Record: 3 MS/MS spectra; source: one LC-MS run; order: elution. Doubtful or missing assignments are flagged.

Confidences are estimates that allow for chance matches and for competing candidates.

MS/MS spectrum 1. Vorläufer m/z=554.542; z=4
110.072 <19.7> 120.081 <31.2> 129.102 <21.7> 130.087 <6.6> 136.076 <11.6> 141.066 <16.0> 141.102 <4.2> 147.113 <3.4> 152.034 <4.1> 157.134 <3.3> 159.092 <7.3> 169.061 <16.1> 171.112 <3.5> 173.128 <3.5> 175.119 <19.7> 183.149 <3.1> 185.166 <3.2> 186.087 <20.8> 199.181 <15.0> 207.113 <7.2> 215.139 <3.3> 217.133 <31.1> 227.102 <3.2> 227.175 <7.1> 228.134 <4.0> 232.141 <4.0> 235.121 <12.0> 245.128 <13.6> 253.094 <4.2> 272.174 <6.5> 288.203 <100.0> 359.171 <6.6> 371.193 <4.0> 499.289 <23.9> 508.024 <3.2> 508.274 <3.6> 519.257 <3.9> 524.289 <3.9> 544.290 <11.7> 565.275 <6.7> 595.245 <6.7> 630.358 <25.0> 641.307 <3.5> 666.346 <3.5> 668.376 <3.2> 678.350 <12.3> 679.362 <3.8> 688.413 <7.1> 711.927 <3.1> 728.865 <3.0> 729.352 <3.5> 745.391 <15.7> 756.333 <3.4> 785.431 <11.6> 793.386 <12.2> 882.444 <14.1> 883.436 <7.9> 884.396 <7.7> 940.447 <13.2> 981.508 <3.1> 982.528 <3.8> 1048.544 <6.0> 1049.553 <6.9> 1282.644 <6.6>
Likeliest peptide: ANPFNTPHLQLVHDGLGDLR picked at isotope +1 - good
Modifications: none | Order not shown by the fragments: A1-N2, P3-T6, P7-H8, L9-L11, G15-D18
Peaks accounted for:
110.072 <19.7> [immonium H] 120.081 <31.2> [immonium F] 129.102 <21.7> [?] 130.087 <6.6> [?] 136.076 <11.6> [?] 141.066 <16.0> [?] 141.102 <4.2> [?] 147.113 <3.4> [?] 152.034 <4.1> [?] 157.134 <3.3> [?] 159.092 <7.3> [?] 169.061 <16.1> [b2-NH3] 171.112 <3.5> [int. GL] 173.128 <3.5> [?] 175.119 <19.7> [y1] 183.149 <3.1> [?] 185.166 <3.2> [?] 186.087 <20.8> [b2] 199.181 <15.0> [?] 207.113 <7.2> [?] 215.139 <3.3> [?] 217.133 <31.1> [int. PF-CO] 227.102 <3.2> [?] 227.175 <7.1> [?] 228.134 <4.0> [int. GLG] 232.141 <4.0> [?] 235.121 <12.0> [int. PH] 245.128 <13.6> [int. PF] 253.094 <4.2> [int. HD] 272.174 <6.5> [?] 288.203 <100.0> [y2] 359.171 <6.6> [int. NPF] 371.193 <4.0> [?] 499.289 <23.9> [?] 508.024 <3.2> [y18^4] 508.274 <3.6> [y18^4 M+1] 519.257 <3.9> [?] 524.289 <3.9> [?] 544.290 <11.7> [?] 565.275 <6.7> [?] 595.245 <6.7> [?] 630.358 <25.0> [y6] 641.307 <3.5> [?] 666.346 <3.5> [?] 668.376 <3.2> [y12^2] 678.350 <12.3> [?] 679.362 <3.8> [?] 688.413 <7.1> [int. PHLQLV] 711.927 <3.1> [?] 728.865 <3.0> [?] 729.352 <3.5> [?] 745.391 <15.7> [y7] 756.333 <3.4> [?] 785.431 <11.6> [y14^2] 793.386 <12.2> [?] 882.444 <14.1> [y8] 883.436 <7.9> [?] 884.396 <7.7> [?] 940.447 <13.2> [?] 981.508 <3.1> [y9] 982.528 <3.8> [?] 1048.544 <6.0> [?] 1049.553 <6.9> [?] 1282.644 <6.6> [?]

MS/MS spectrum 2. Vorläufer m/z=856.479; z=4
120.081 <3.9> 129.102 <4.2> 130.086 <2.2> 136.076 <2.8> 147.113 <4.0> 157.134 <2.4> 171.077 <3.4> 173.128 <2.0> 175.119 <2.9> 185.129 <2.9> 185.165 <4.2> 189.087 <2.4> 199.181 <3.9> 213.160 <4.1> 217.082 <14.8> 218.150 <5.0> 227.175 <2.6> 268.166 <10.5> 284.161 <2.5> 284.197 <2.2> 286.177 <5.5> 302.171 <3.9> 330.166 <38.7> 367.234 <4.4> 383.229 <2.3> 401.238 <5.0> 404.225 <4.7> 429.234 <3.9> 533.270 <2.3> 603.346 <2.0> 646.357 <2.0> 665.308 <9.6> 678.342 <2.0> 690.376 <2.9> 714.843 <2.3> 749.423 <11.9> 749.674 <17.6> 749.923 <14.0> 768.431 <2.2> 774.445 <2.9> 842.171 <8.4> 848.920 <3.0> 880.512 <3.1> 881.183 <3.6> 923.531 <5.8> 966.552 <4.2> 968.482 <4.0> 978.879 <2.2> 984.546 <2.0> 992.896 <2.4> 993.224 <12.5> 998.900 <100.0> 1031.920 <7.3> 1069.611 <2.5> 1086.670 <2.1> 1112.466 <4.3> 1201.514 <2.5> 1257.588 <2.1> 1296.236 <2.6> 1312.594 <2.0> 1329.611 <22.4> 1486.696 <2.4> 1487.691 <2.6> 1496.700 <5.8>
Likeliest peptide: TDLVPEEDVKKLRTTIRSINGLGQILETQR - tentative; or TDLVPEEDVKKLRTTLRSINGLGQILETQR - tentative
These differ only by I and L, which have the same mass.
Peaks accounted for (first sequence):
120.081 <3.9> [?] 129.102 <4.2> [?] 130.086 <2.2> [?] 136.076 <2.8> [?] 147.113 <4.0> [?] 157.134 <2.4> [?] 171.077 <3.4> [?] 173.128 <2.0> [?] 175.119 <2.9> [y1] 185.129 <2.9> [?] 185.165 <4.2> [int. LV-CO] 189.087 <2.4> [a2] 199.181 <3.9> [int. IL-CO] 213.160 <4.1> [int. LV] 217.082 <14.8> [b2] 218.150 <5.0> [?] 227.175 <2.6> [int. IL] 268.166 <10.5> [?] 284.161 <2.5> [?] 284.197 <2.2> [?] 286.177 <5.5> [?] 302.171 <3.9> [a3] 330.166 <38.7> [b3] 367.234 <4.4> [?] 383.229 <2.3> [?] 401.238 <5.0> [a4] 404.225 <4.7> [y3] 429.234 <3.9> [b4] 533.270 <2.3> [y4] 603.346 <2.0> [?] 646.357 <2.0> [y5] 665.308 <9.6> [?] 678.342 <2.0> [?] 690.376 <2.9> [?] 714.843 <2.3> [?] 749.423 <11.9> [?] 749.674 <17.6> [?] 749.923 <14.0> [?] 768.431 <2.2> [?] 774.445 <2.9> [?] 842.171 <8.4> [y22^3] 848.920 <3.0> [?] 880.512 <3.1> [y23^3] 881.183 <3.6> [?] 923.531 <5.8> [y24^3] 966.552 <4.2> [y25^3] 968.482 <4.0> [?] 978.879 <2.2> [?] 984.546 <2.0> [?] 992.896 <2.4> [?] 993.224 <12.5> [?] 998.900 <100.0> [y26^3] 1031.920 <7.3> [y27^3] 1069.611 <2.5> [y28^3] 1086.670 <2.1> [?] 1112.466 <4.3> [?] 1201.514 <2.5> [?] 1257.588 <2.1> [?] 1296.236 <2.6> [?] 1312.594 <2.0> [?] 1329.611 <22.4> [?] 1486.696 <2.4> [?] 1487.691 <2.6> [?] 1496.700 <5.8> [?]

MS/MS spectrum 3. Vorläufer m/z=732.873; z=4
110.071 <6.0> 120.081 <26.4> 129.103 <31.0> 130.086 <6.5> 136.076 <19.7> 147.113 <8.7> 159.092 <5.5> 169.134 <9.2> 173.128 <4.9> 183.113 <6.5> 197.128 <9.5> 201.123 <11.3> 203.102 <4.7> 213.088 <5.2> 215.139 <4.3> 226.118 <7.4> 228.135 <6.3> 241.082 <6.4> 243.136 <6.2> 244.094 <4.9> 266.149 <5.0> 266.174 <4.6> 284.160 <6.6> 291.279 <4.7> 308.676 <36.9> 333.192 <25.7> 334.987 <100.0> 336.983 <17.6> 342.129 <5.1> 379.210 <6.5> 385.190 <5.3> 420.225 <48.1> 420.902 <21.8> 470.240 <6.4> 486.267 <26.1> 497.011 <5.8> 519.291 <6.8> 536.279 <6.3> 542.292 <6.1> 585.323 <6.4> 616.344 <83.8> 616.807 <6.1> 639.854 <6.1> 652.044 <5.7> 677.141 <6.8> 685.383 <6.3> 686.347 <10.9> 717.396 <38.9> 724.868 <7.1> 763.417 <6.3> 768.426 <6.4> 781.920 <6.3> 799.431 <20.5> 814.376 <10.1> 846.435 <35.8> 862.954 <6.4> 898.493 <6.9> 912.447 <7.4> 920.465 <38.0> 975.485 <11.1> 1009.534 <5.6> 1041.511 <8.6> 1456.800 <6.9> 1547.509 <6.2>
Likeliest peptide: DKSQQVIVQGVHELYDLEETPVSWK picked at isotope +1 - good
Modifications: none | Order not shown by the fragments: D1-V6, Q9-G10, V11-Y15
Peaks accounted for:
110.071 <6.0> [immonium H] 120.081 <26.4> [?] 129.103 <31.0> [y1-H2O] 130.086 <6.5> [y1-NH3] 136.076 <19.7> [immonium Y] 147.113 <8.7> [y1] 159.092 <5.5> [immonium W] 169.134 <9.2> [int. PV-CO] 173.128 <4.9> [?] 183.113 <6.5> [?] 197.128 <9.5> [int. PV] 201.123 <11.3> [?] 203.102 <4.7> [?] 213.088 <5.2> [?] 215.139 <4.3> [int. EL-CO] 226.118 <7.4> [b2-H2O] 228.135 <6.3> [int. QV] 241.082 <6.4> [?] 243.136 <6.2> [int. EL] 244.094 <4.9> [?] 266.149 <5.0> [int. PVS-H2O] 266.174 <4.6> [?] 284.160 <6.6> [int. PVS] 291.279 <4.7> [?] 308.676 <36.9> [y5^2] 333.192 <25.7> [y2] 334.987 <100.0> [?] 336.983 <17.6> [?] 342.129 <5.1> [?] 379.210 <6.5> [?] 385.190 <5.3> [?] 420.225 <48.1> [y3] 420.902 <21.8> [?] 470.240 <6.4> [int. PVSW] 486.267 <26.1> [?] 497.011 <5.8> [?] 519.291 <6.8> [y4] 536.279 <6.3> [?] 542.292 <6.1> [b10^2] 585.323 <6.4> [?] 616.344 <83.8> [y5] 616.807 <6.1> [?] 639.854 <6.1> [?] 652.044 <5.7> [?] 677.141 <6.8> [?] 685.383 <6.3> [?] 686.347 <10.9> [b6] 717.396 <38.9> [y6] 724.868 <7.1> [?] 763.417 <6.3> [?] 768.426 <6.4> [?] 781.920 <6.3> [?] 799.431 <20.5> [b7] 814.376 <10.1> [?] 846.435 <35.8> [y7] 862.954 <6.4> [b15^2] 898.493 <6.9> [b8] 912.447 <7.4> [?] 920.465 <38.0> [b16^2] 975.485 <11.1> [y8] 1009.534 <5.6> [b9-NH3] 1041.511 <8.6> [?] 1456.800 <6.9> [?] 1547.509 <6.2> [?]

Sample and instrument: Origin (species): Homo sapiens. The peptides result from digestion with trypsin. Fragmentation = HCD.